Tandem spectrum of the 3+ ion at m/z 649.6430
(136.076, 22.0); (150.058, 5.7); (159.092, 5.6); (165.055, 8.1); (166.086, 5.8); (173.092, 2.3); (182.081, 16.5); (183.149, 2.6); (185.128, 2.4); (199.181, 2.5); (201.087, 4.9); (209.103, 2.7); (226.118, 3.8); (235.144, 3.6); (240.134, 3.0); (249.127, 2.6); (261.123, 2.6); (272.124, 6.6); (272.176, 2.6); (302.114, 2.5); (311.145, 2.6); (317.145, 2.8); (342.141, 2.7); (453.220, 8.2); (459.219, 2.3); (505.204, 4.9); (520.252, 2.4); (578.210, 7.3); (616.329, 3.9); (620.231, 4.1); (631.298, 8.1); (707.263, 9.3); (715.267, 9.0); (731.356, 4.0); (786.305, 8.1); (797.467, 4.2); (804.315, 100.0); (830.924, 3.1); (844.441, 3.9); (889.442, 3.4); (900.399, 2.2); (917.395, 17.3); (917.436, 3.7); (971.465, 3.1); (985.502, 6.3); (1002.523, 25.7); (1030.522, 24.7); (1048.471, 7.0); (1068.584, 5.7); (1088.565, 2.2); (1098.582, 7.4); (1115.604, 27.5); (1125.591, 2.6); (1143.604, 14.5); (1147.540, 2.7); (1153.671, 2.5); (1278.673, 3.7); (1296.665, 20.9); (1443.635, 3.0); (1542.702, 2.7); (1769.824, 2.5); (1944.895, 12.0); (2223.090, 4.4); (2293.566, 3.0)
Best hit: KEETKDWILPSDYDHA
Conf.: confident, 99%
PTMs: none; Chemical formula: C87H127N21O30; Theoretical neutral mass: 1945.9058 Da; Cleavages seen: 9 of 15; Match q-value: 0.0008; Protein: Calumenin (CALU, O43852); Position in protein: 251-266; Organism: Homo sapiens; Order taken from the database: K1-K5, D14-A16
Annotation: 136.08 [immonium Y], 159.09 [immonium W], 209.10 [y2-H2O], 240.13 [b2-H2O], 302.11 [int(DW)], 342.14 [y3], 459.22 [b7 2+], 505.20 [y4], 578.21 [int(PSDYD)], 616.33 [b5], 620.23 [y5], 707.26 [y6], 715.27 [int(PSDYDH)], 731.36 [b6], 786.31 [y7-H2O], 804.32 [y7], 889.44 [a7], 917.40 [y8], 917.44 [b7], 1002.52 [a8], 1030.52 [b8], 1115.60 [a9], 1125.59 [b9-H2O], 1143.60 [b9]

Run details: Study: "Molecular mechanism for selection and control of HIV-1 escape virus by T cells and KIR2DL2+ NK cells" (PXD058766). Species in the dataset: Homo sapiens and Human immunodeficiency virus 1. Sample details: strain: CD4.221-C*12:02; material: B lymphoblastoid cells; treatment: HIV-1 NL4-3 PolV472A infection; genotype: virus Pol V472A mutant; time: 3 days post infection; extract: HLA class I peptides (W6/32 immunoprecipitation); fraction: odd fraction pool. Enzyme field: none; sample not digested. The experiment used Q Exactive HF as its mass spectrometer.